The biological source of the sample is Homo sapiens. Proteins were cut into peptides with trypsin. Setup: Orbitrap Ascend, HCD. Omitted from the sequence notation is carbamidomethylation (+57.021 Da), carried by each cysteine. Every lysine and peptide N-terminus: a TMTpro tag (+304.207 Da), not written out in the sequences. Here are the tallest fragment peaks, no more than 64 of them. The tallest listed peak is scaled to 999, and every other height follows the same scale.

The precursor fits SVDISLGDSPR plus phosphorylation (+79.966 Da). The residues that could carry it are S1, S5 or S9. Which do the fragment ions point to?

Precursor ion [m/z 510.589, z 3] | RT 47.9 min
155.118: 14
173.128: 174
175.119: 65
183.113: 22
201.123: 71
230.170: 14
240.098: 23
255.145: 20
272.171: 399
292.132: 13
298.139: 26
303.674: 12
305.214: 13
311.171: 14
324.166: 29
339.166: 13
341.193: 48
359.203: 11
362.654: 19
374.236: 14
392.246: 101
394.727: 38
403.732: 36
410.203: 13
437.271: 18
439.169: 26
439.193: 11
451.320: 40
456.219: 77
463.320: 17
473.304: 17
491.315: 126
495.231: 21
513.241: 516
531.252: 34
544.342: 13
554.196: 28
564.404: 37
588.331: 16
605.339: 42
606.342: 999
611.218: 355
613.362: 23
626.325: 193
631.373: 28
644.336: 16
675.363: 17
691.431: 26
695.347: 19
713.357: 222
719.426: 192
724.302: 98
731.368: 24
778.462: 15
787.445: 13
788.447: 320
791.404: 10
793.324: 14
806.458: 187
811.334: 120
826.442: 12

Result: site S9, SVDISLGDS(ph)PR. On the basis of y5 at 611.218, y6 at 724.302 and b5 at 806.458, the site that fits is S9, not S5. b3 at 606.342, y5 at 611.218 and b4 at 719.426 can be explained by S9 but not by S1.

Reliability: almost certain
Matched peaks: {"internal-IS-CO": 173.128, "y1": 175.119, "internal-IS-H2O": 183.113, "internal-IS": 201.123, "y2-NH3": 255.145, "y2": 272.171, "tag ion": 305.214, "y3-H3PO4": 341.193, "y6(2+)": 362.654, "b1": 392.246, "y3": 439.169, "y4-H3PO4": 456.219, "a2": 463.320, "b2-H2O": 473.304, "b2": 491.315, "y5-H3PO4": 513.241, "y4": 554.196, "b3-H2O": 588.331, "b3": 606.342, "y5": 611.218, "y6-H3PO4": 626.325, "a4": 691.431, "y7-H3PO4": 713.357, "b4": 719.426, "y6": 724.302, "a5": 778.462, "b5-H2O": 788.447, "y7-H2O": 793.324, "b5": 806.458, "y7": 811.334, "y8-H3PO4": 826.442}